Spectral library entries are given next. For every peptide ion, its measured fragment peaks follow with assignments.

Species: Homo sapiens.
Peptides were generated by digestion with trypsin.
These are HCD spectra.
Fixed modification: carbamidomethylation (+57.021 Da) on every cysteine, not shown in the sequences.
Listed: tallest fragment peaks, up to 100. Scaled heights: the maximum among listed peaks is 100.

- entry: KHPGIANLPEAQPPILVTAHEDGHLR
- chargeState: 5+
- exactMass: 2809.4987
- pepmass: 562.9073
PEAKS
1035.493: 7% y9+
1007.588: 12%
942.480: 6%
934.448: 5% y8+
900.523: 4%
890.470: 6%
879.516: 8% b17-H2O++
863.410: 7% y7+
860.540: 8%
831.483: 6% b8+
829.383: 46%
828.448: 6%
801.399: 5%
777.923: 27% y14++
756.335: 4%
752.319: 19%
747.455: 7%
729.398: 15% y13++
728.344: 5%
726.353: 7% y6+
718.413: 6%
716.305: 34%
713.345: 5%
712.855: 5%
691.353: 5%
681.376: 11%
661.349: 4%
658.896: 10%
650.411: 7%
645.357: 5%
644.371: 6%
643.387: 18%
643.253: 8%
629.350: 5%
628.839: 8% b12++
624.327: 12% y11++
602.351: 100%
597.312: 6% y5+
593.347: 6%
572.354: 18%
569.229: 10%
568.293: 17%
567.784: 8% y10++
564.811: 6% b11++
553.824: 7%
538.305: 10%
531.270: 6%
529.299: 10% b10++
518.951: 14% y14+++
518.252: 7% y9++
513.351: 13%
504.293: 13%
497.256: 9%
495.781: 7%
495.282: 4%
486.597: 4% y13+++
482.283: 7% y4+
466.312: 5%
455.188: 12%
453.246: 5% int. PGIAN
444.294: 13%
432.207: 7% y7++
426.194: 6%
421.280: 4% int. PPIL
418.229: 6%
416.246: 6% b8++
414.726: 4%
401.903: 26%
341.146: 5%
325.188: 6% int. NLP
315.164: 4%
298.140: 9% int. PEA
266.160: 4% b2+
235.107: 15%
231.123: 6%
227.102: 14%
215.139: 4%
211.144: 6%
201.124: 5%
200.102: 5%
199.180: 6%
199.107: 8%
197.128: 9%
187.087: 5%
185.165: 6%
183.149: 6%
183.113: 5%
175.119: 14% y1+
173.128: 5%
169.133: 15%
159.091: 30%
147.113: 10%
136.076: 14%
130.086: 6%
130.065: 9%
129.102: 21%
120.081: 53%
110.071: 17% immonium H
102.055: 6% immonium E
101.071: 10% immonium Q
END
Match probability: 99%

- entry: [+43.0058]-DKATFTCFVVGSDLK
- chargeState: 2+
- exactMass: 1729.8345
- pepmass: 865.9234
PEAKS
1444.704: 7% y13+
1373.679: 18% y12+
1272.625: 19% y11+
1125.565: 27% y10+
1024.513: 12% y9+
856.402: 4%
801.877: 4%
789.468: 6%
728.333: 4%
717.415: 16% y7+
689.331: 4% b6-H2O+
664.317: 5%
662.336: 5%
655.299: 4%
618.344: 35% y6+
607.297: 4%
519.277: 53% y5+
508.220: 11% int. TCFV
472.250: 3%
462.258: 13% y4+
459.219: 10% b4+
458.227: 4%
441.210: 6% b4-H2O+
416.217: 3%
409.154: 5% int. FTC
408.178: 3%
398.205: 4%
375.224: 6% y3+
358.173: 22% b3+
341.145: 4% b3-NH3+
340.161: 27% b3-H2O+
323.135: 4%
322.152: 4%
315.167: 13%
308.105: 4% int. CF
302.149: 6%
301.187: 4% int. KAT
299.171: 3%
297.155: 21%
297.125: 3%
287.136: 14% b2+
270.180: 3%
269.124: 6% b2-H2O+
262.084: 4% int. TC
260.196: 36% y2+
260.087: 6% int. GSD
252.097: 7%
249.125: 3% int. TF
244.129: 19% int. VGS
242.187: 3% y2-H2O+
242.149: 4%
234.415: 6%
228.134: 5%
226.118: 27% int. VGS-H2O
221.129: 3% int. TF-CO
213.159: 3%
209.091: 5%
201.122: 4%
200.140: 4% int. KA
182.129: 3%
175.119: 4%
173.091: 3% int. AT
167.117: 4%
157.097: 3% int. VG
155.117: 15%
147.113: 38% y1+
143.117: 3%
130.086: 17% y1-NH3+
129.102: 100% y1-H2O+
120.081: 21% immonium F
119.859: 2%
119.476: 2%
END
Match probability: 99%